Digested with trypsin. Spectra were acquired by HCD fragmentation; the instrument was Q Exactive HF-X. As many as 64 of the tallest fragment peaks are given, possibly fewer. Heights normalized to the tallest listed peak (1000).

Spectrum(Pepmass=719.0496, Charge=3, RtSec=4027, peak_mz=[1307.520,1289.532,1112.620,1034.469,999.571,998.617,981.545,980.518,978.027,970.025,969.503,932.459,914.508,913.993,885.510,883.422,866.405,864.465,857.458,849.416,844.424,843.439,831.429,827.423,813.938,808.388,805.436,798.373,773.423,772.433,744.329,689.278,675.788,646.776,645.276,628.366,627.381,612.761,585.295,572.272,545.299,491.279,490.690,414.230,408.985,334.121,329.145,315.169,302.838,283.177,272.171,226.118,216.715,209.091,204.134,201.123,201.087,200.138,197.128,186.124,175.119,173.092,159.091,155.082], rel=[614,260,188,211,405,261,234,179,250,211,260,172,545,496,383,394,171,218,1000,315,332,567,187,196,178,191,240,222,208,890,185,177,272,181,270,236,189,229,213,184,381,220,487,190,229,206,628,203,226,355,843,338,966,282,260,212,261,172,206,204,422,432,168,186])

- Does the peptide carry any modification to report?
  No reportable modification.

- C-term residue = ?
  R, arginine.

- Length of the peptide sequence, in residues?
  Residue count: 18.

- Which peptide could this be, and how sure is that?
  AEQLSQENEKLINLLQER
Probability: 99%

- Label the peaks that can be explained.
  175.119: y1; 545.299: y4; 772.433: y6; 885.510: y7; 998.617: y8; 628.366: y10²⁺; 813.938: y13²⁺; 857.458: y14²⁺; 913.993: y15²⁺; 978.027: y16²⁺; 201.087: b2; 329.145: b3; 805.436: y13-NH3²⁺; 969.503: y16-NH3²⁺; 173.092: a2

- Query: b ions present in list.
  b2 and b3.

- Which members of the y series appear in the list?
  y1, y4, y6, y7, y8, y10, y13, y14, y15 and y16.

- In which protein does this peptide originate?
  Cytospin-B (Specc1, Q5SXY1), residues 432 to 449.

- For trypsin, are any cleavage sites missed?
  1: after K10.